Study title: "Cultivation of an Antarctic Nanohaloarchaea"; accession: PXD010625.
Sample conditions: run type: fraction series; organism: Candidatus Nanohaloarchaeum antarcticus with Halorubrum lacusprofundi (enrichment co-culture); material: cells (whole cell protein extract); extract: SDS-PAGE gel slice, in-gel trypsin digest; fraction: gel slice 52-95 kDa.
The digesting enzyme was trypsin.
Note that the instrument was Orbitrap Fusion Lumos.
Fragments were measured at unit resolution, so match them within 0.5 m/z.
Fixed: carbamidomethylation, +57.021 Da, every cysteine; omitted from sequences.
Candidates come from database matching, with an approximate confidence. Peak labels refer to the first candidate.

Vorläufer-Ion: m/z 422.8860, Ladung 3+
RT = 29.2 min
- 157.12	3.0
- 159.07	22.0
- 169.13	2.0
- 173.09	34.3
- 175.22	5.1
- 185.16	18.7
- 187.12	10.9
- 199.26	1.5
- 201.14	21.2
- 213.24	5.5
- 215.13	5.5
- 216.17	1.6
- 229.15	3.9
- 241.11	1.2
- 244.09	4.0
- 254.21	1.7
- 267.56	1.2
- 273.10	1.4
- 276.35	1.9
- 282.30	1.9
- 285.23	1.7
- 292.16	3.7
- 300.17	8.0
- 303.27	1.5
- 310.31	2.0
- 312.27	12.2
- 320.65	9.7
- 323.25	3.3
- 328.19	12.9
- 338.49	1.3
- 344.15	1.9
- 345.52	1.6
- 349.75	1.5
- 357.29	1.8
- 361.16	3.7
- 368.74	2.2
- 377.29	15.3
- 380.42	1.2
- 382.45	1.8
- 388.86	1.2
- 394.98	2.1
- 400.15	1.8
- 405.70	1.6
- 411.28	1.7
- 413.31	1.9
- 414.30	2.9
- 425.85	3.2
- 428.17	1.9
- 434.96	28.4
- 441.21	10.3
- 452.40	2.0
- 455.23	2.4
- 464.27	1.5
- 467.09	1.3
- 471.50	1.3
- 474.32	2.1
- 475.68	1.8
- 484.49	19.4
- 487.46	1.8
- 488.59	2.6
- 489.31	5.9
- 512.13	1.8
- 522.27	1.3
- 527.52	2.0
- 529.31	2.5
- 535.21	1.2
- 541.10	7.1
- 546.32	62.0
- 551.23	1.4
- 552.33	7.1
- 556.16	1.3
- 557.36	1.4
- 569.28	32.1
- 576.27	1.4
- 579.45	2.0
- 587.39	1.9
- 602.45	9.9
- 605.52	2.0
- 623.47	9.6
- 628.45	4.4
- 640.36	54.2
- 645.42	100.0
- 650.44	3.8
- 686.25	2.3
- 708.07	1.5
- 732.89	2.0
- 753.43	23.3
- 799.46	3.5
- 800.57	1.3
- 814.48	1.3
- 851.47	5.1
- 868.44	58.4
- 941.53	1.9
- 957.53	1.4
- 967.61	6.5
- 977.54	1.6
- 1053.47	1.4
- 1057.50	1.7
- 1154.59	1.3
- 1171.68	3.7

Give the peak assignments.
175.22  y1
312.27  y2
441.21  y3
569.28  y4
640.36  y5
320.65  y5++
753.43  y6
377.29  y6++
868.44  y7
434.96  y7++
967.61  y8
484.49  y8++
541.10  y9++
187.12  b2
300.17  b3
546.32  b10++
552.33  y4-NH3
851.47  y7-NH3
425.85  y7-H2O++
159.07  a2

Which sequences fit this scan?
{"DALVDLAQEHR": "almost certain, 99%"}

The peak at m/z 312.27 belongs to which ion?
For m/z 312.27, the assignment is y2: the last 2 residues (HR), charge 1+.

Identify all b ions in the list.
b2, b3 and b10.

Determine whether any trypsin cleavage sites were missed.
Missed cleavages: none.